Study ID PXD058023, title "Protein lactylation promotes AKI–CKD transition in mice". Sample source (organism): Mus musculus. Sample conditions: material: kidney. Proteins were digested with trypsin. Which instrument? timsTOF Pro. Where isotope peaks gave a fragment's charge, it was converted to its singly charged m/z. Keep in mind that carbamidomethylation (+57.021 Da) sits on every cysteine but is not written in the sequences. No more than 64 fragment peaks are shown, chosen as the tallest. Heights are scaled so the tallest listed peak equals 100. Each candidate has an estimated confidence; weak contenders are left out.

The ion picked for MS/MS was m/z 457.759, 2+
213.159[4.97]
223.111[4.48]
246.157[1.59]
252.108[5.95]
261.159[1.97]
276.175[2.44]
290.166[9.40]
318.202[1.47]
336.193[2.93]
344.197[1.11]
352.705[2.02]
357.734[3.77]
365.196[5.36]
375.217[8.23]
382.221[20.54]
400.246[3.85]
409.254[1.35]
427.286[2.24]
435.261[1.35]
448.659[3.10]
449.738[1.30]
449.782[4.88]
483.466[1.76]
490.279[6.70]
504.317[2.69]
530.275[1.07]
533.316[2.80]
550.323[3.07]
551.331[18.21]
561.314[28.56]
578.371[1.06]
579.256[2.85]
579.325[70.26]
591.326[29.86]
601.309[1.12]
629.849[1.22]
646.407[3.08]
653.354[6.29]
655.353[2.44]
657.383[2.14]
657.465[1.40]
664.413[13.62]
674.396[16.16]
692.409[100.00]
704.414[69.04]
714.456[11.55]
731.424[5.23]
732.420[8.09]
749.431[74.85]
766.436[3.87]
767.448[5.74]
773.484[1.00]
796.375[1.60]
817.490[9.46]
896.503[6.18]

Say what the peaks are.
223.111 y2 +GF, 336.193 y3 +L, 550.323 y4 +K(+86.04), 252.108 b2 +HN, 365.196 b3 +L, 579.325 b4 +K(+86.04), 290.166 b4++, 692.409 b5 +L, 749.431 b6 +G, 375.217 b6++, 561.314 b4-H2O, 674.396 b5-H2O, 731.424 b6-H2O, 551.331 a4, 664.413 a5

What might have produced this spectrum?
HNLK(+86.04)LGF
Probability: 0.90

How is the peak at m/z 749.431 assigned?
m/z 749.431: b6, the first 6 residues (HNLKLG), charge 1+.

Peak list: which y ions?
y2, y3 and y4.

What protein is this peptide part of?
Dihydrolipoyllysine-residue succinyltransferase component of 2-oxoglutarate dehydrogenase complex, mitochondrial (Dlst, Q9D2G2), residues 275 to 281.